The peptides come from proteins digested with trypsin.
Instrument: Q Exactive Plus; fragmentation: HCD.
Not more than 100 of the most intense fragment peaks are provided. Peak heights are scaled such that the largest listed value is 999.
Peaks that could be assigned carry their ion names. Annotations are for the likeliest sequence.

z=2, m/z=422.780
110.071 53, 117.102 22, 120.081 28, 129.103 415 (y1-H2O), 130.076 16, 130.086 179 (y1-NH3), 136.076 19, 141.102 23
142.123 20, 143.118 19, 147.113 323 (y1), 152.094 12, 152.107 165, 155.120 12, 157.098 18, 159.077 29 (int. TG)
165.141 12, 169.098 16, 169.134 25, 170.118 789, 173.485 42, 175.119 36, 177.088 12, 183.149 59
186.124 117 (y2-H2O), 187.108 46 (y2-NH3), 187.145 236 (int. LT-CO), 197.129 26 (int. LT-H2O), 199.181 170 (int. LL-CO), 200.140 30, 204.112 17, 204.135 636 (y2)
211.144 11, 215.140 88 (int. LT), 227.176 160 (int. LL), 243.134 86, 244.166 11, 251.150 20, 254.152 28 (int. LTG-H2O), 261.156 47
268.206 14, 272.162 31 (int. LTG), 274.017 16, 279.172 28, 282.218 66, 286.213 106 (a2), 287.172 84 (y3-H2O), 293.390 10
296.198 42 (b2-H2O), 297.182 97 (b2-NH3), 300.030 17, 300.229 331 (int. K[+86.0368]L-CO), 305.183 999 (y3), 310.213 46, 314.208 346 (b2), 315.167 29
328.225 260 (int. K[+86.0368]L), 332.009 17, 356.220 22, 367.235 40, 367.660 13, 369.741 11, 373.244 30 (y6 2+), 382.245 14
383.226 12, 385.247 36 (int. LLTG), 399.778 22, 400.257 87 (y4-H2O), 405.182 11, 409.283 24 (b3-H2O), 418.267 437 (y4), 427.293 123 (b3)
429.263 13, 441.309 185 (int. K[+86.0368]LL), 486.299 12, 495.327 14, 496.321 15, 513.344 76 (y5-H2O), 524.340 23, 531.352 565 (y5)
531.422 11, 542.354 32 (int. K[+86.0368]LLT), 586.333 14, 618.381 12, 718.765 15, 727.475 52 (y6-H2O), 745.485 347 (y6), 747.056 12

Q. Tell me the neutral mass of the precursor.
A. With 1.00728 as the proton mass, (m/z − 1.00728) × 2 = 843.545 Da.

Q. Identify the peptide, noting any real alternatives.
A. VK[+86.0368]LLTGK - 0.90

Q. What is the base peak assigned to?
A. The annotation at m/z 305.183 is y3, which stands for the last 3 residues (TGK), charge 1+.

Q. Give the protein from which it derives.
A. Dynamin-like GTPase OPA1, mitochondrial (Opa1, P58281), residues 925 to 931 (not unique: other genes encoding it, 1).

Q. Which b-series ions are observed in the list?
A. b2 and b3.